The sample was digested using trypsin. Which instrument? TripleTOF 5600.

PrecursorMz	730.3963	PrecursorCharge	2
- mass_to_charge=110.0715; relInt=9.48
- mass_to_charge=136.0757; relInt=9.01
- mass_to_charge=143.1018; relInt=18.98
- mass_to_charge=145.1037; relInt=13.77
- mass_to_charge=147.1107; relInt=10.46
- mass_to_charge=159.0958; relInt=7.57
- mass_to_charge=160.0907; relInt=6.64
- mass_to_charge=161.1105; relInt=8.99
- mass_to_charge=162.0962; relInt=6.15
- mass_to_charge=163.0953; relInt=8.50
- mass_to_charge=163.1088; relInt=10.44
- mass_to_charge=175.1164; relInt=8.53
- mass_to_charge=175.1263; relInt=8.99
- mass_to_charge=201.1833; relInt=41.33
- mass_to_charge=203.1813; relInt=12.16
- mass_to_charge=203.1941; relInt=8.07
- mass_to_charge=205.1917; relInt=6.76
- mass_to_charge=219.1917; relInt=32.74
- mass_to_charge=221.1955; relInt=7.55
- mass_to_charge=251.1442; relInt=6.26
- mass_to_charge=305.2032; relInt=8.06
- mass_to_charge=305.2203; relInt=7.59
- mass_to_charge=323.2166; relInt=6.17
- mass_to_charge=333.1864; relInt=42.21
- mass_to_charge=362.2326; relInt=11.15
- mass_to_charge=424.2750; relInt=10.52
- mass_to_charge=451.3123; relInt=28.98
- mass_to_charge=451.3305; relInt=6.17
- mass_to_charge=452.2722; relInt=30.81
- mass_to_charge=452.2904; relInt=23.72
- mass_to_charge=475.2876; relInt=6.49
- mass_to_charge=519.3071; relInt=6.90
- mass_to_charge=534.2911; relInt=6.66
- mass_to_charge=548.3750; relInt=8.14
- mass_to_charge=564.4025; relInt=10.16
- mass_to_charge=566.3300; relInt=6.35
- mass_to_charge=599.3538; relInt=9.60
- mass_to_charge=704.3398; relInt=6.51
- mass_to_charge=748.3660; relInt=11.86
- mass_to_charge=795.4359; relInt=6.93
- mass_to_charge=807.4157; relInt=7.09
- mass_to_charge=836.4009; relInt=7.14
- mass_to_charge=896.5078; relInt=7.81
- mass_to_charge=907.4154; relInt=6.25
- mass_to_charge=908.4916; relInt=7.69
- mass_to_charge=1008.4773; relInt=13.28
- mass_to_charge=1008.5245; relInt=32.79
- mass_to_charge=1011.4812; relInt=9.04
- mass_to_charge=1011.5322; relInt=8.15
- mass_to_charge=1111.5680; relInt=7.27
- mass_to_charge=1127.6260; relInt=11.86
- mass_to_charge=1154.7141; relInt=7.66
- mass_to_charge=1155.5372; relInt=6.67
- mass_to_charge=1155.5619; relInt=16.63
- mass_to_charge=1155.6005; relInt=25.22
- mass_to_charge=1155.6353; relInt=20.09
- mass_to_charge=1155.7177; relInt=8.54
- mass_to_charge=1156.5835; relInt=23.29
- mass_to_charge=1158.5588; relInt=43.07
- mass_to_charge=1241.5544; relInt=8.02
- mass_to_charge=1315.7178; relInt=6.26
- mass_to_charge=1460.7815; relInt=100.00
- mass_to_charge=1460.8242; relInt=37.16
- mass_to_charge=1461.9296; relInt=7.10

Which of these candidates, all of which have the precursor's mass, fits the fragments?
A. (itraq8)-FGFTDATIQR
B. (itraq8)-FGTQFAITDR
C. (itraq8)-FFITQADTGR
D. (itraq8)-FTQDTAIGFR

(itraq8)-FFITQADTGR, option C. Matched b and y fragment ions: 3 for A, 3 for B, 7 for C and 3 for D.

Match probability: 99%
Fragment annotation: y1 +R 175.1164, y3 +TG 333.1864, y7 748.3660, y9 +FI 1008.5245, b1 +(itraq8)-F 452.2722, b2 +F 599.3538, b7 1127.6260